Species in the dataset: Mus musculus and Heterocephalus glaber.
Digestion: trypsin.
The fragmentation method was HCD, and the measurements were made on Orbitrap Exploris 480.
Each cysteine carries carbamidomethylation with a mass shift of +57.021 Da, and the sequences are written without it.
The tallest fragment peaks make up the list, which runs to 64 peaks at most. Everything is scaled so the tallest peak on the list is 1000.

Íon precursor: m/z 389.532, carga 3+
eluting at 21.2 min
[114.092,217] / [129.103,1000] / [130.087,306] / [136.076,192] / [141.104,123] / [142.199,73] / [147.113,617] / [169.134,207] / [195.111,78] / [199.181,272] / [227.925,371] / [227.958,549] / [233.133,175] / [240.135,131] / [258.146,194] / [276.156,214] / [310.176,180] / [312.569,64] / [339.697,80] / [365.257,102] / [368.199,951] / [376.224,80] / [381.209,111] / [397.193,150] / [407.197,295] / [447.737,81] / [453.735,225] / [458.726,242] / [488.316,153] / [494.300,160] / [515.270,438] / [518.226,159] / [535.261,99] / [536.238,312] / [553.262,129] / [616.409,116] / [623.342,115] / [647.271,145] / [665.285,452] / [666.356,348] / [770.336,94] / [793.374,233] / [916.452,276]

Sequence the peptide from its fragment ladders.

Precursor neutral mass is 1165.574 Da (m/z 389.532, charge state 3+).

y ladder, starting at 19.018 for water plus a proton, read from the C-terminus:
y1 147.113: +128.095 = K
y2 276.156: +129.043 = E
y3 407.197: +131.041 = M
y4 536.238: +129.041 = E
y5 665.285: +129.047 = E
y6 793.374: +128.089 = K
MH+ exceeds the last y ion by 373.21, corresponding to residues left unassigned

Putting the steps together: [gap 373.21]KEEMEK. This is not a full sequence.

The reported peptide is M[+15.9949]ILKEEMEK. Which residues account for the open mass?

The gap of 373.21 is M[+15.9949]IL, calculated 373.204.
Whole peptide: calculated 1165.572 Da, measured 1165.574.

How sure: firm, 99%
Peak identities:
y1-H2O: 129.103
y1-NH3: 130.087
y1: 147.113
a2: 233.133
y2-H2O: 258.146
y2: 276.156
p-CH4SO^3+: 368.199
y6^2+: 397.193
y3: 407.197
y7^2+: 453.735
y4-H2O: 518.226
y4: 536.238
y5-H2O: 647.271
y5: 665.285
y6: 793.374